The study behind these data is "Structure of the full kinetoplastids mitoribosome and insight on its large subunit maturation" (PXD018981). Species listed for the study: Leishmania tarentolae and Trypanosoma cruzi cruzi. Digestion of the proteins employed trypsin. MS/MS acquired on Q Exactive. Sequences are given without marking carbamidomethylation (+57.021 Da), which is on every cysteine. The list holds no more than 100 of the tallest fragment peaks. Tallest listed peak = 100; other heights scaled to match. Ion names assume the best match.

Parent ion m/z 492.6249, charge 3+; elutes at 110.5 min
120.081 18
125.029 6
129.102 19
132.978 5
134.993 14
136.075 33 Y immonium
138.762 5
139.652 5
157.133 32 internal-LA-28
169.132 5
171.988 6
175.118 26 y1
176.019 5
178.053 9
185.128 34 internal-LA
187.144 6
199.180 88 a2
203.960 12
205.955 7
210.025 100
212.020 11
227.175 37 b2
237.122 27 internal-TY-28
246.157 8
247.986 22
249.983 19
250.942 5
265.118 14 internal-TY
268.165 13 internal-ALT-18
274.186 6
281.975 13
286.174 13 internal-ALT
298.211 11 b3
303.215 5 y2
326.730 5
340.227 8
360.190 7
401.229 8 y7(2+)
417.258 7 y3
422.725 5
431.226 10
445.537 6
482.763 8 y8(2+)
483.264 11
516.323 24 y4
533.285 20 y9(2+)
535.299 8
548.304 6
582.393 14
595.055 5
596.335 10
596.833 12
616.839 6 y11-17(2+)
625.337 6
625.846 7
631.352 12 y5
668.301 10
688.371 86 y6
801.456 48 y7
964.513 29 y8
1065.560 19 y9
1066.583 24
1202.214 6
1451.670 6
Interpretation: LLALTYLGDVNKR 0.99
Modifications: none
Chemical formula: C67H114N18O19
Calculated mass: 1474.8508 Da
Mass error: +1.4 ppm
Cleavages seen: 11 of 12
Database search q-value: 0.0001
Observed mass: 1474.853 Da